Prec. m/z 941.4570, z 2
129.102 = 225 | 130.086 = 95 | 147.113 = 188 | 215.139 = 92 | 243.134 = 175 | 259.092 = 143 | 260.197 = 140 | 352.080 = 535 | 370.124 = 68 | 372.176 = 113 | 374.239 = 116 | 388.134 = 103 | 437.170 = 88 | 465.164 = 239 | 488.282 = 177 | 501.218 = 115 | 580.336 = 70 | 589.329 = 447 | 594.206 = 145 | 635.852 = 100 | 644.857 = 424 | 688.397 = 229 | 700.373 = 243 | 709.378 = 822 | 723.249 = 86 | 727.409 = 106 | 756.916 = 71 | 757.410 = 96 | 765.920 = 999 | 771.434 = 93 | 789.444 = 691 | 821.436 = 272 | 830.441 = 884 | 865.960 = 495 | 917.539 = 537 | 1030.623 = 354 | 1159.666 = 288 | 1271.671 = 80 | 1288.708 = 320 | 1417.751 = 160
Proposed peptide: C(+47.98)AELEEELKTVTNNLK
How sure: fairly high, 90%
Lower-ranked matches: none
Modifications: trioxidation on C1
Molecular formula: C77H132N20O32S
Calculated monoisotopic mass: 1880.9037 Da
Precursor mass error: -2.3 ppm
Matched intensity: 99%
Bonds covered: 15 of 15
Species: Homo sapiens
Observed mass: 1880.899 Da
Order not shown by the fragments: none
Interpreted peaks: 129.102 y1-H2O | 130.086 y1-NH3 | 147.113 y1 | 215.139 int(EL-CO) | 243.134 int(EL) | 259.092 int(EE) | 260.197 y2 | 352.080 b3 | 370.124 int(EEE-H2O) | 372.176 int(ELE) | 374.239 y3 | 388.134 int(EEE) | 437.170 a4 | 465.164 b4 | 488.282 y4 | 501.218 int(ELEE) | 580.336 y10^2 | 589.329 y5 | 594.206 b5 | 635.852 y11-H2O^2 | 644.857 y11^2 | 688.397 y6 | 700.373 y12-H2O^2 | 709.378 y12^2 | 723.249 b6 | 756.916 y13-H2O^2 | 757.410 y13-NH3^2 | 765.920 y13^2 | 771.434 y7-H2O | 789.444 y7 | 821.436 y14-H2O^2 | 830.441 y14^2 | 865.960 y15^2 | 917.539 y8 | 1030.623 y9 | 1159.666 y10 | 1271.671 y11-NH3 | 1288.708 y11 | 1417.751 y12

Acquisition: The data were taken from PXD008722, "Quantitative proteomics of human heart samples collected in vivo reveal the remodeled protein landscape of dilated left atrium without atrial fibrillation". Derived from Homo sapiens. Sample conditions: material: right atrium biopsy; clinical group: mitral valve regurgitation; fraction: 2. The proteins were cleaved with trypsin. Instrument: Q Exactive; fragmentation: HCD.